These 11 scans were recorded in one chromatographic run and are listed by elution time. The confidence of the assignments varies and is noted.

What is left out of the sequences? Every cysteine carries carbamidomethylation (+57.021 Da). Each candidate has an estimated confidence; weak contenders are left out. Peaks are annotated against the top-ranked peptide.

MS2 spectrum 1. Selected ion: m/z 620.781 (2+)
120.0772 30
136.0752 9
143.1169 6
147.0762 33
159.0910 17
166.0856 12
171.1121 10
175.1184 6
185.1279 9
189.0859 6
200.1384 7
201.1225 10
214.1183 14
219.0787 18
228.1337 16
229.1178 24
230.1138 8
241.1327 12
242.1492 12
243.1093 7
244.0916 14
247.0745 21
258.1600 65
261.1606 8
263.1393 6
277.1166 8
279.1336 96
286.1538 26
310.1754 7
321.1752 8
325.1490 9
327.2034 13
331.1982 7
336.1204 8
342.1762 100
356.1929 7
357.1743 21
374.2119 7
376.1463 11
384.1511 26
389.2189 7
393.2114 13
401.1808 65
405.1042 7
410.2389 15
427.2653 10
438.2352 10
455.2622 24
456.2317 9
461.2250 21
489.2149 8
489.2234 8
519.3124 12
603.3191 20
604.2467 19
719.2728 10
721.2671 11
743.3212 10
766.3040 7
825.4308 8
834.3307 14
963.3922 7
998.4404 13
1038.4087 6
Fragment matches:
y2 +GA: 147.0762
b2 +ST: 189.0859
b8: 834.3307
y3-H2O: 242.1492
y4-H2O: 389.2189
b9-H2O: 963.3922
Proposed sequence: STGIADECFIGA (65%)

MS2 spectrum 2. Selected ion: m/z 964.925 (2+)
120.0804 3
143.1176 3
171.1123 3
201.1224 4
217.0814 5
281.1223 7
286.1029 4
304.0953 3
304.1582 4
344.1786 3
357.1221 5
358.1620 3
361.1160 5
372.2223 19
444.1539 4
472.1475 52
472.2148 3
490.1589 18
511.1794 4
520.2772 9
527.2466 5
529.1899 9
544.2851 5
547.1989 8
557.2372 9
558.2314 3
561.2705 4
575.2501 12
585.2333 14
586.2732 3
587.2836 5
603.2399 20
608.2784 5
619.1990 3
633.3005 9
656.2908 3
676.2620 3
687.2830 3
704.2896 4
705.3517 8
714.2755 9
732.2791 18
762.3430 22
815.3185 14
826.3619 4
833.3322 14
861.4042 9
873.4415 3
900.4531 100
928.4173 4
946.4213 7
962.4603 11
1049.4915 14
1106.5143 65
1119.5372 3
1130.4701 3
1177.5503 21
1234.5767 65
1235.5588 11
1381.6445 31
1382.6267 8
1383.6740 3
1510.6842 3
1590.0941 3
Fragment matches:
y3 +PQK: 372.2223
y5 +CT: 633.3005
y6 +E: 762.3430
y7 +V: 861.4042
y8 +T: 962.4603
y9 +S: 1049.4915
y10 +G: 1106.5143
y11 +A: 1177.5503
y12 +G: 1234.5767
y13 +F: 1381.6445
b2 +DT: 217.0814
b6: 547.1989
b3-H2O: 286.1029
b6-H2O: 529.1899
b7-H2O: 676.2620
internal TV: 201.1224
F immonium: 120.0804
Proposed sequence: DTSN[Deamidated]GAFGAGSTVECTPQK at M+1 (90%)
Modifications: deamidation on N4
Backbone bonds with an ion: 11 of 18

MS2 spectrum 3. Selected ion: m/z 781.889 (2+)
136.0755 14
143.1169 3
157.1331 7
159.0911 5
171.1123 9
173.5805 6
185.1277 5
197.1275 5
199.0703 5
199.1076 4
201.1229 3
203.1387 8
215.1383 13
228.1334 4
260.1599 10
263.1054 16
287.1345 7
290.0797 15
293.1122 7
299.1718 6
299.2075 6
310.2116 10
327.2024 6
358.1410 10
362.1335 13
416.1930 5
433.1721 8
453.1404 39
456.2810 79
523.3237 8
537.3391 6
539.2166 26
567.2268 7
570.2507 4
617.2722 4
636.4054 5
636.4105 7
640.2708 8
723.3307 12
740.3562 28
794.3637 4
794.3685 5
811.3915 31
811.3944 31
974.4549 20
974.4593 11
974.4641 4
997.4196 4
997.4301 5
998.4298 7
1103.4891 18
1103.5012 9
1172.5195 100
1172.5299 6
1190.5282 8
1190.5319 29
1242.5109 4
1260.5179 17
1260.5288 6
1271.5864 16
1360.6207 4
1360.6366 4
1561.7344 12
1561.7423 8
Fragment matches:
y2 +IA: 203.1387
b6: 570.2507
b8 +GI: 740.3562
b9 +A: 811.3944
b10 +Y: 974.4593
b11 +E: 1103.5012
b12 +S: 1190.5319
b14 +VA: 1360.6366
y2-H2O: 185.1277
b8-NH3: 723.3307
b9-NH3: 794.3685
b12-H2O: 1172.5195
b13-H2O: 1271.5864
internal NAT: 287.1345
Y immonium: 136.0755
Proposed sequence: APDNATGIAYESVAIA (90%)
Modifications: none
Backbone bonds with an ion: 7 of 15
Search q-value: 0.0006

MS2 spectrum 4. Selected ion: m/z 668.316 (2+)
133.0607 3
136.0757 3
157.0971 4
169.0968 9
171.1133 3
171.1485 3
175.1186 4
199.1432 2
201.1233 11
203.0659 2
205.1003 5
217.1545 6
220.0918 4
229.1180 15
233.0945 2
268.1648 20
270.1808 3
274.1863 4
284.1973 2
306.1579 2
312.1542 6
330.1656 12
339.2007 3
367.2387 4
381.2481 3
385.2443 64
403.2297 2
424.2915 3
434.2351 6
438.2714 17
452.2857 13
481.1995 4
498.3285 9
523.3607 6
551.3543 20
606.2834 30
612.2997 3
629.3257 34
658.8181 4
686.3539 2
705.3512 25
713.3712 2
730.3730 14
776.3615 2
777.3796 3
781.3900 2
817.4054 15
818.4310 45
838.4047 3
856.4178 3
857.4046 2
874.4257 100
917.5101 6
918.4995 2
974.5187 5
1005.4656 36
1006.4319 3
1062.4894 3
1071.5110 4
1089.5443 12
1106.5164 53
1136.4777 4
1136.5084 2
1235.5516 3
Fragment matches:
y1 +R: 175.1186
y2 +V: 274.1863
y3 +E: 403.2297
y5 +PE: 629.3257
y6 +T: 730.3730
y7 +S: 817.4054
y8 +G: 874.4257
y9 +M: 1005.4656
y10 +T: 1106.5164
y11 +E: 1235.5516
b2 +VE: 229.1180
b3 +T: 330.1656
y5-NH3: 612.2997
y8-H2O: 856.4178
y8-NH3: 857.4046
b3-H2O: 312.1542
a2: 201.1233
internal TM-CO: 205.1003
internal TM: 233.0945
Proposed sequence: VETMGSTPEEVR at M+1 (99%)
Modifications: none
Backbone bonds with an ion: 10 of 11
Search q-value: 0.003

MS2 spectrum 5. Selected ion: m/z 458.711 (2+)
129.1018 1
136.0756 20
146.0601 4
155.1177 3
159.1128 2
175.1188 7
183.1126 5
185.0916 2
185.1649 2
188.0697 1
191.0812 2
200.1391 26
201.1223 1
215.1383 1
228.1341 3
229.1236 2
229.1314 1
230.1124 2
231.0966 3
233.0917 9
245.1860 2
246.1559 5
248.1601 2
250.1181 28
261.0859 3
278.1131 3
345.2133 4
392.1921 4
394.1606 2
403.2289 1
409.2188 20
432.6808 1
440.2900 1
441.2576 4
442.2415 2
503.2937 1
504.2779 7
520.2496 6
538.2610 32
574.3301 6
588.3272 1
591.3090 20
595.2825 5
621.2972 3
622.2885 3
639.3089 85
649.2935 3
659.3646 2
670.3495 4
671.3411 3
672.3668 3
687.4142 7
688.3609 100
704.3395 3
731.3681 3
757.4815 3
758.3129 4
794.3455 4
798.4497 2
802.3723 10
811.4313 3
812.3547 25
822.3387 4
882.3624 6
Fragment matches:
y1 +R: 175.1188
y2 +A: 246.1559
y3 +Y: 409.2188
y4 +E: 538.2610
y5 +T: 639.3089
y6 +Y: 802.3723
b2 +NY: 278.1131
y2-NH3: 229.1314
y3-NH3: 392.1921
y4-H2O: 520.2496
y5-H2O: 621.2972
y5-NH3: 622.2885
b2-NH3: 261.0859
a2: 250.1181
internal TE: 231.0966
internal YTE: 394.1606
Y immonium: 136.0756
Proposed sequence: NYTEYAR (99%)
Modifications: none
Backbone bonds with an ion: 6 of 6
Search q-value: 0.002

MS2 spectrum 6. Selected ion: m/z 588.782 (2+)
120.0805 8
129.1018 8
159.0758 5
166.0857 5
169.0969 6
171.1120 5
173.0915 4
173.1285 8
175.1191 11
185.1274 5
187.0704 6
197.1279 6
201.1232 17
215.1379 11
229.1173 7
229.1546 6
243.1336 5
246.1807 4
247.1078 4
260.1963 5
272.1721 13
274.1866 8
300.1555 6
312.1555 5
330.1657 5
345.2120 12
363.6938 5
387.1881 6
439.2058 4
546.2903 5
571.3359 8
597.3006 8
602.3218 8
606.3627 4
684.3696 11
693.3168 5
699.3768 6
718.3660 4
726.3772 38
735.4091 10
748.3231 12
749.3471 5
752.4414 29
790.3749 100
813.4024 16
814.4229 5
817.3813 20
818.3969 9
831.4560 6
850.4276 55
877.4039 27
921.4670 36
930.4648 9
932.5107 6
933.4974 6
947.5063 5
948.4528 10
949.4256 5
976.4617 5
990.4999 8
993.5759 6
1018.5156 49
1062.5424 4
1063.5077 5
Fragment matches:
y1 +R: 175.1191
y4 +ELE: 546.2903
y5 +M[Oxidation]: 693.3168
y6 +P: 790.3749
y7 +S: 877.4039
y7++: 439.2058
y8 +L: 990.4999
b2 +AD: 187.0704
b3 +L: 300.1555
b4 +S: 387.1881
y6-CH4SO: 726.3772
a2: 159.0758
Proposed sequence: ADLSPM[Oxidation]ELER (99%)
Modifications: oxidation on M6
Backbone bonds with an ion: 6 of 9
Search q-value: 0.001

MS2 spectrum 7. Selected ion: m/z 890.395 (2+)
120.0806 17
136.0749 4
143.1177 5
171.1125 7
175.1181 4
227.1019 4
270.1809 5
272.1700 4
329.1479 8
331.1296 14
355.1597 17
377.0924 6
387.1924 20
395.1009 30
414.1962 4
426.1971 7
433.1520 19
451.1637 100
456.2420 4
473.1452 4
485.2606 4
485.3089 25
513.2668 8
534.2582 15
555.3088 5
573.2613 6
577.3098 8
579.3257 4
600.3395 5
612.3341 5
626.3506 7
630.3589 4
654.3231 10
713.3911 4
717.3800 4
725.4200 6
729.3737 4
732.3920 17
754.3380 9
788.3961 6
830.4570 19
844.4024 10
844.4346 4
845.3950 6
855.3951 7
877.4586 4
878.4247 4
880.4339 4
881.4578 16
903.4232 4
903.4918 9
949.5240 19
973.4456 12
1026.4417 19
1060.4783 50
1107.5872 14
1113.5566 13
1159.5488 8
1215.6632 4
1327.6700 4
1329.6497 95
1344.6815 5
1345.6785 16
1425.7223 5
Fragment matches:
y2 +FY: 329.1479
y6: 754.3380
b5: 534.2582
b9: 1026.4417
F immonium: 120.0806
Y immonium: 136.0749
Proposed sequence: IAEGYYDDVPEQAFY (50%)

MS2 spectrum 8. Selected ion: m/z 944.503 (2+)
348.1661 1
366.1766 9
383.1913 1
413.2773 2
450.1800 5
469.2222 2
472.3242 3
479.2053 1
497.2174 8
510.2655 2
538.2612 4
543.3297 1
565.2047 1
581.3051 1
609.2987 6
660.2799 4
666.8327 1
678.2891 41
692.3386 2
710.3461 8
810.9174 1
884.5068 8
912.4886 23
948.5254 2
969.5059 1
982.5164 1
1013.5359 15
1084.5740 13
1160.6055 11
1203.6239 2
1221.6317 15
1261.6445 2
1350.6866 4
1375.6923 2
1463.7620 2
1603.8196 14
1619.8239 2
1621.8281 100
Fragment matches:
y4: 472.3242
y8: 948.5254
y10 +PD: 1160.6055
y11 +T: 1261.6445
y12 +N: 1375.6923
Proposed sequence: AIGTGLNTPDGYQQVVVR (90%)
Modifications: none
Backbone bonds with an ion: 5 of 17
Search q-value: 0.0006

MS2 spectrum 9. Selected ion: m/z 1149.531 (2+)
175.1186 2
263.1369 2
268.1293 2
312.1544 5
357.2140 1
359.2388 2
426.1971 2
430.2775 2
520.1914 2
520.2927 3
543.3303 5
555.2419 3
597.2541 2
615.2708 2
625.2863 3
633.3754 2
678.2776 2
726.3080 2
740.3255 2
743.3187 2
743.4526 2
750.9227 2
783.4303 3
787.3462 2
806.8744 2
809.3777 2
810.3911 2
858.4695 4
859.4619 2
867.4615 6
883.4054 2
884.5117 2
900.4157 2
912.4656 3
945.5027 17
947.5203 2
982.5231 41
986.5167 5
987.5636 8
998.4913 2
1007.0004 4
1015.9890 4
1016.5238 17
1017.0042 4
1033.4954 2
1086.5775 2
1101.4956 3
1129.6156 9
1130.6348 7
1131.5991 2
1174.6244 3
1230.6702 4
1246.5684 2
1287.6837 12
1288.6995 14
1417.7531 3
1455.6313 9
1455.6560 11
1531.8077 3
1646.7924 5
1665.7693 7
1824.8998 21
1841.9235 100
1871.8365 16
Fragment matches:
y1 +R: 175.1186
y5: 625.2863
y6 +D: 740.3255
y9 +DFV: 1101.4956
y10++ +Q: 615.2708
y12 +PE: 1455.6313
y14 +PL: 1665.7693
b5: 520.1914
Proposed sequence: ESSTDLPLPEQDFVDSAYER (60%)

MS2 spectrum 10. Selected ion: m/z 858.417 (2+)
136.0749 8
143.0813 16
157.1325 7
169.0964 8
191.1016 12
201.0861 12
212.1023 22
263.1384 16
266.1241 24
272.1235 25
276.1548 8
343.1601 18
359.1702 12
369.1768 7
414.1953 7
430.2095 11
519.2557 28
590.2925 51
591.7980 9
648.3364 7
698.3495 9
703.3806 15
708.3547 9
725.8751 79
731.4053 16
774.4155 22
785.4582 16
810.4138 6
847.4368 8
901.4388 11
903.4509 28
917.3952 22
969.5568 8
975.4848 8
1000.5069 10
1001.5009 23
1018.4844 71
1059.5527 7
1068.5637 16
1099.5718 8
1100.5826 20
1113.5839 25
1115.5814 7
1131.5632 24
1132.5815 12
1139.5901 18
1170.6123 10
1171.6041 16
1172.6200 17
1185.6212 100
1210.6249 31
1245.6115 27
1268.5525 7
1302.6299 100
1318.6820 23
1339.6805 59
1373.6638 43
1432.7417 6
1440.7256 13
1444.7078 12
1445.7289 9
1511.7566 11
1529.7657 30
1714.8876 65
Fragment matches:
y2 +EK: 276.1548
y4 +GW: 519.2557
y5 +A: 590.2925
y6 +I: 703.3806
y7 +A: 774.4155
y8 +E: 903.4509
y9 +D: 1018.4844
y10 +L: 1131.5632
y11 +N: 1245.6115
y12 +G: 1302.6299
y13 +A: 1373.6638
y14 +A: 1444.7078
b2 +AA: 143.0813
b3 +E: 272.1235
b4 +A: 343.1601
b5 +A: 414.1953
b8 +GNL: 698.3495
Proposed sequence: AAEAAGNLDEAIAGWEK (99%)
Modifications: none
Backbone bonds with an ion: 13 of 16
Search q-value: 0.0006

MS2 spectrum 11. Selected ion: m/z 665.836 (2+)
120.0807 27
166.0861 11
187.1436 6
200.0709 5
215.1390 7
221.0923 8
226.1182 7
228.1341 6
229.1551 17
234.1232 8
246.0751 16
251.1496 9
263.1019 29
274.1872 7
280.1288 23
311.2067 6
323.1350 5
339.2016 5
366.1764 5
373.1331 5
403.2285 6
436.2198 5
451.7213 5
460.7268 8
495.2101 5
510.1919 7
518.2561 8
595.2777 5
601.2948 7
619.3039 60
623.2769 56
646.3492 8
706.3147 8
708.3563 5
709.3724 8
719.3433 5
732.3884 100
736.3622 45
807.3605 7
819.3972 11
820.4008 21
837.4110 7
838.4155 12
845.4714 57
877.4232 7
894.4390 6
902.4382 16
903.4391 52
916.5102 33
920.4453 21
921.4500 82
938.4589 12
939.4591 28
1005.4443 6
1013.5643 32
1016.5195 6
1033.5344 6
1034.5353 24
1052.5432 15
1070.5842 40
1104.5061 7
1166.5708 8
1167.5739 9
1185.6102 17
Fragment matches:
y1 +F: 166.0861
y2 +N: 280.1288
b2 +IH: 251.1496
b3 +D: 366.1764
b5 +EQ: 623.2769
b6 +I: 736.3622
b7 +T: 837.4110
b8 +T: 938.4589
y2-NH3: 263.1019
b7-H2O: 819.3972
b8-H2O: 920.4453
b8-H2O++: 460.7268
b9-H2O: 1033.5344
internal DEQ: 373.1331
internal HDEQ: 510.1919
F immonium: 120.0807
Proposed sequence: IHDEQITTINF (99%)
Modifications: none
Backbone bonds with an ion: 8 of 10
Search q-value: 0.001

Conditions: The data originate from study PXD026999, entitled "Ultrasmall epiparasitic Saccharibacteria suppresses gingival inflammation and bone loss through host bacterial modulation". The sample under study is from Schaalia odontolytica. The study asks how association with the ultrasmall epibiont Saccharibacteria (TM7) changes its host bacterium Schaalia odontolytica XH001 and its ability to induce periodontal inflammation. Cell wall proteomes of XH001 cultures with and without the TM7 epibiont (5 biological replicates each) were compared by nanoLC-MS/MS. The sample: material: cell wall; medium: brain heart infusion (BHI) broth; time: 24 h growth; extract: mutanolysin-released cell wall proteins. Digestion was done with trypsin. The peptides were measured on Orbitrap Fusion.